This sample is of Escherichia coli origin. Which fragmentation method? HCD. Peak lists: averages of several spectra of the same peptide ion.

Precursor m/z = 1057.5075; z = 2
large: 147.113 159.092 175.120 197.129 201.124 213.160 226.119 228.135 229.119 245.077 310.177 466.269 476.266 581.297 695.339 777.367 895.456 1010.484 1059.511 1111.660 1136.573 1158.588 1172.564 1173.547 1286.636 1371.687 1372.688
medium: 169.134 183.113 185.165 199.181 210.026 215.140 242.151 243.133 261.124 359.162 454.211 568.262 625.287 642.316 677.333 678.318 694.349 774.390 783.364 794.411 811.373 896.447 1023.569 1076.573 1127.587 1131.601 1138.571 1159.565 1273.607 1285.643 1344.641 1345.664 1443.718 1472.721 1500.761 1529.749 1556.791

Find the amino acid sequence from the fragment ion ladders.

Converting the precursor at m/z 1057.5075 (2+) to neutral mass gives 2113.000 Da.

y ladder (C-terminus first), start = water + proton (19.018):
y1 147.113: +128.095 = K
y2 310.177: +163.064 = Y
y ion 466.269: +156.092 = tentatively R, or G + V, order unknown
y ion 581.297: +115.028 = tentatively D
y ion 695.339: +114.042 = N
y ion 794.411: +99.072 = V
y ion 895.456: +101.045 = T
y ion 1010.484: +115.028 = D
y ion 1173.547: +163.063 = Y
y ion 1286.636: +113.089 = L/I
y ion 1472.721: +186.085 = W
y ion 1529.749: +57.028 = G
The whole peptide (MH+) lies 584.26 above the last y ion, matching a gap that this step does not resolve

b series, read from the N-terminus, beginning at a proton (1.007):
b2 229.119: +228.112 = tentatively D + L/I, or E + V, or M + P, order unknown
b ion 642.316: +413.197 = a gap that this step does not resolve

From b 229.119, y 1529.749 and the neutral mass: 356.15 = a gap that this step does not resolve

That gives [228.112][356.15]GWLYDTVN[115.028][156.092]YK; these steps do not settle the rest. L is written for L/I.

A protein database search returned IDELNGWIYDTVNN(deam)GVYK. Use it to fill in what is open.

ID weighs 228.111, for the gap of 228.112.
ELN weighs 356.170, for the gap of 356.15.
N(deam) weighs 115.027, for the gap of 115.028.
GV weighs 156.090, for the gap of 156.092.
Calculated mass 2113.000 Da; observed 2113.000 Da.

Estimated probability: 99%
Peak assignments:
mz,ion
1173.55,y10
229.12,b2
466.27,y4
1286.64,y11
695.34,y6
581.30,y5
201.12,a2
310.18,y2
1010.48,y9
228.14,internal LN
895.46,y8
245.08,internal DE
159.09,W immonium
147.11,y1
215.14,internal EL-CO
896.45,y8 M+1
794.41,y7
243.13,internal EL
625.29,b6-NH3
1529.75,y13
568.26,b5-NH3
811.37,b7-NH3
642.32,b6
678.32,y6-NH3
1472.72,y12